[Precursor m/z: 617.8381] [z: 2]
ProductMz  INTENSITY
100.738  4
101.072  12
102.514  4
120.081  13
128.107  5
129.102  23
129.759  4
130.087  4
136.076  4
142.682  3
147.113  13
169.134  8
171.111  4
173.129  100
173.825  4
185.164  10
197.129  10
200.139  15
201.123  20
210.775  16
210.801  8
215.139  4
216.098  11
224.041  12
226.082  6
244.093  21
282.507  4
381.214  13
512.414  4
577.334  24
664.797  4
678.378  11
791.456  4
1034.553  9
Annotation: y1+ (147.11); y3+ (381.21); y5+ (577.33); y6+ (678.38); y7+ (791.46); y9+ (1034.55); b2+ (201.12); y1-H2O+ (129.10); y1-NH3+ (130.09); a2+ (173.13); int(PV-CO) (169.13); int(PV) (197.13); int(IT) (215.14); int(NE-CO) (216.10); int(NE-H2O) (226.08); int(NE) (244.09); imm. F (120.08)
First choice: TVNEITPVFSK [confident, 99%]
Theoretical neutral mass: 1233.6605 Da; Backbone bonds with an ion: 6 of 10; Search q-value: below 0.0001; Species: Bacillus subtilis; Observed mass: 1233.662 Da

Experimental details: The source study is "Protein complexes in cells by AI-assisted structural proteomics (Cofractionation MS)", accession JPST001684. The biological material was derived from Bacillus subtilis subsp. subtilis str. 168. Conditions of this sample: strain: 168. Proteolysis was carried out with trypsin. Which instrument? Q Exactive.